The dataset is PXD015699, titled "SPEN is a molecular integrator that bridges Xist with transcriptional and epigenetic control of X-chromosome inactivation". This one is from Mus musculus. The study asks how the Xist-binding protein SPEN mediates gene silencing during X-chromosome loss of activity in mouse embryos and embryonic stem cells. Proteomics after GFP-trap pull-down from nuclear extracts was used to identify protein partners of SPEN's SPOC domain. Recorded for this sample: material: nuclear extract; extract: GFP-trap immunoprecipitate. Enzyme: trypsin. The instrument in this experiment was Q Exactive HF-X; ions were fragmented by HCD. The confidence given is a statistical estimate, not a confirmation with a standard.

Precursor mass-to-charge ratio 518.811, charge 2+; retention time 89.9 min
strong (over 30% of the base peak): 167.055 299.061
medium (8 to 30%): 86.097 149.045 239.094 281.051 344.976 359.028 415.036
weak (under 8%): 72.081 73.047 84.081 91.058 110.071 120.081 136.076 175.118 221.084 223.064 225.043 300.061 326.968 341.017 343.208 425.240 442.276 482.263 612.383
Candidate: [-17.0265]-QSLLGLVPAR
Match confidence: 90%
Bond coverage: 5 of 9
Neutral mass: 1035.607 Da
Stretches of unproven order: Q1-L4, P8-A9
Fragment assignments: 175.118: y1, 343.208: y3, 442.276: y4, 612.383: y6, 425.240: b4, 482.263: b5, 72.081: V immonium, 86.097: L/I immonium